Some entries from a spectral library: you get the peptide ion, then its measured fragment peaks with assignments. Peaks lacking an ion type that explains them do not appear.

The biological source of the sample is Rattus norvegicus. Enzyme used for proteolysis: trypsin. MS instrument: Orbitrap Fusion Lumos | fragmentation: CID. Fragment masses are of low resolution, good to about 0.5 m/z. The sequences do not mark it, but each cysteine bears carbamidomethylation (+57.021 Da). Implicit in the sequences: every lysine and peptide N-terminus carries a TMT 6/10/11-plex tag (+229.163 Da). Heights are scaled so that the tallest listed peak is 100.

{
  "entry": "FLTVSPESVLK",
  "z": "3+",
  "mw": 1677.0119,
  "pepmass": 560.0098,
  "masses": [376.3, 451.3, 489.4, 536.9, 545.8, 690.4, 777.5],
  "heights": [61, 13, 100, 15, 21, 6, 10],
  "ann": ["y1", "y6(2+)", "y2", "b8-H2O(2+)", "b8(2+)", "b4", "b5"]
}
Chance of being right: 99%

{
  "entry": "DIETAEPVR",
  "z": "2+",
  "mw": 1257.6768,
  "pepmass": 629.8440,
  "masses": [345.2, 353.2, 354.1, 371.2, 430.3, 458.2, 500.3, 559.3, 587.3, 588.4, 620.9, 670.4, 672.3, 688.4, 741.5, 759.4, 783.3, 801.3, 860.4, 870.4, 888.4, 914.4, 915.4, 985.5, 1056.5, 1084.5],
  "heights": [17, 2, 10, 42, 3, 8, 2, 3, 21, 1, 34, 2, 21, 8, 4, 16, 2, 11, 9, 4, 100, 19, 2, 4, 4, 17],
  "ann": ["b1", "y3-H2O", "y3-NH3", "y3", "a2", "b2", "y4", "a3", "b3", "b3 M+1", "prec-H2O(2+)", "b4-H2O", "y6", "b4", "b5-H2O", "b5", "y7-H2O", "y7", "a6", "b6-H2O", "b6", "y8", "y8 M+1", "b7", "a8", "b8"]
}
Chance of being right: 99%

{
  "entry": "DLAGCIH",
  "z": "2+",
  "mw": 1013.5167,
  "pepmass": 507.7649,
  "masses": [156.1, 269.1, 345.2, 429.2, 440.3, 486.4, 498.7, 529.2, 670.4, 746.4, 859.4, 860.4],
  "heights": [19, 8, 9, 5, 5, 33, 100, 12, 17, 40, 88, 6],
  "ann": ["y1", "y2", "b1", "y3", "b2-H2O", "y4", "prec-H2O(2+)", "b3", "y6", "b5", "b6", "b6 M+1"]
}
Chance of being right: 99%